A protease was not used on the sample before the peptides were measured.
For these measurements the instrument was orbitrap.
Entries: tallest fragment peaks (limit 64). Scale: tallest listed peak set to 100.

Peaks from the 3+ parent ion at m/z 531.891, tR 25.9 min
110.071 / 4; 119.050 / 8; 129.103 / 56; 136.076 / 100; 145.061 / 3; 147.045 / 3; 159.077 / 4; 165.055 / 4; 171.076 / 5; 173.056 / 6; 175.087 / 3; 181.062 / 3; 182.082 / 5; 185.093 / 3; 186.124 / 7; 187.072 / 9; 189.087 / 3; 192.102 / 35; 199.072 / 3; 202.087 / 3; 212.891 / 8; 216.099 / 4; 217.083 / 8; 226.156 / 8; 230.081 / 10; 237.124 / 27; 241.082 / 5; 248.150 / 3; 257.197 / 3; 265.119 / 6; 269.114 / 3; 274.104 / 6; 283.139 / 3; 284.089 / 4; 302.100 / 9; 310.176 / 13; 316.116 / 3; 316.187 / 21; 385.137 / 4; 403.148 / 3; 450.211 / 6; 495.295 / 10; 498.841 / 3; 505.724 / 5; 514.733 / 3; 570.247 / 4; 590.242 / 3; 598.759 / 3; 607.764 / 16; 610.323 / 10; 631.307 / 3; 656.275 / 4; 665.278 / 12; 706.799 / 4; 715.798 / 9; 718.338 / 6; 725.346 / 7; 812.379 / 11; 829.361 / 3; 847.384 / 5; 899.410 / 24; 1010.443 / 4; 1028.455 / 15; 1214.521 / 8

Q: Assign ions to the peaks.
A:
| m/z | ion |
|---|---|
| 136.076 | imm(Y) |
| 145.061 | internal DG-CO |
| 159.077 | internal GE-CO |
| 173.056 | internal DG |
| 182.082 | y1 |
| 186.124 | internal GK |
| 187.072 | internal GE |
| 189.087 | internal TD-CO |
| 199.072 | internal TD-H2O |
| 217.083 | internal TD |
| 237.124 | a2 |
| 248.150 | y4^2 |
| 257.197 | internal KK |
| 265.119 | b2 |
| 274.104 | internal TDG |
| 284.089 | internal DGE-H2O |
| 302.100 | internal DGE |
| 310.176 | y2 |
| 316.116 | internal GEE |
| 403.148 | internal TDGE |
| 450.211 | y8^2 |
| 495.295 | y4 |
| 505.724 | y9-H2O^2 |
| 514.733 | y9^2 |
| 570.247 | y10-H2O^2 |
| 598.759 | y11-H2O^2 |
| 607.764 | y11^2 |
| 610.323 | y5 |
| 656.275 | y12-H2O^2 |
| 665.278 | y12^2 |
| 706.799 | b13^2 |
| 715.798 | y13^2 |
| 725.346 | y6 |
| 812.379 | y7 |
| 899.410 | y8 |
| 1010.443 | y9-H2O |
| 1028.455 | y9 |
| 1214.521 | y11 |

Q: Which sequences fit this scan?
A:
1. YTDGEESSDDGKKY 99%

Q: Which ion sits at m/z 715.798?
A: The ion at m/z 715.798 is y13^2, corresponding to the last 13 residues (TDGEESSDDGKKY), charge 2+.

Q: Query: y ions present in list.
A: y1, y2, y4, y5, y6, y7, y8, y9, y11, y12 and y13.

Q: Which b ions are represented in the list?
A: b2 and b13.